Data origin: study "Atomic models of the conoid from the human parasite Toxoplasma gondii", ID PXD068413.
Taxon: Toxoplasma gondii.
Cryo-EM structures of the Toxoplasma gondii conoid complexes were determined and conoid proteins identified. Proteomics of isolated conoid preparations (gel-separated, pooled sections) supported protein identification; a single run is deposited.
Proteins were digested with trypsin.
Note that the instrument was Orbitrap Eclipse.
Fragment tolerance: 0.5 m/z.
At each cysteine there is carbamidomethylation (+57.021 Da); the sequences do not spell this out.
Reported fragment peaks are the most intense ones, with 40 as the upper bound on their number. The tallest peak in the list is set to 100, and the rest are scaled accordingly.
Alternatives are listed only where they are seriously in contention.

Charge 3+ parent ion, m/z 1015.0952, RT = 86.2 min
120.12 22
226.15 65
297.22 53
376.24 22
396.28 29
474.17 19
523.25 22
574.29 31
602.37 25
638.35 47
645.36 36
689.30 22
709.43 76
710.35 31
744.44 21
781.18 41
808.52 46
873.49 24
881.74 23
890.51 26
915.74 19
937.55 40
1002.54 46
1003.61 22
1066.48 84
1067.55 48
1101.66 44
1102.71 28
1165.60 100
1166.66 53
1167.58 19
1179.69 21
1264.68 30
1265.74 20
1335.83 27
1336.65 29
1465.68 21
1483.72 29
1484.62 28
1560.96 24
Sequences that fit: {"GDTEAQSGTGDDSDFPQAVVEEVADM[Oxidation]SGGR": 0.99}
Modified residues: oxidation on M26; Molecular formula: C121H187N35O55S; Intensity explained: 72%; Cleavages seen: 15 of 29; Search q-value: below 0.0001; Neutral mass: 3042.264 Da
Fragment matches: 1165.60 (y11), 1066.48 (y10), 709.43 (y7), 1166.66 (y11 iso1), 1067.55 (y10 iso1), 638.35 (y6), 808.52 (y8), 1002.54 (b11-NH3), 781.18 (y15++), 937.55 (y9), 710.35 (y7 iso1), 1264.68 (y12), 1336.65 (b14), 1483.72 (b15), 1484.62 (b15 iso1), 1335.83 (y13), 890.51 (b18++), 602.37 (b6), 1560.96 (y15), 881.74 (b18-H2O++), 376.24 (y4), 689.30 (b7), 120.12 (imm(F)), 523.25 (y5), 1003.61 (b11-NH3 iso1), 1465.68 (b15-H2O), 1265.74 (y12 iso1), 474.17 (b5)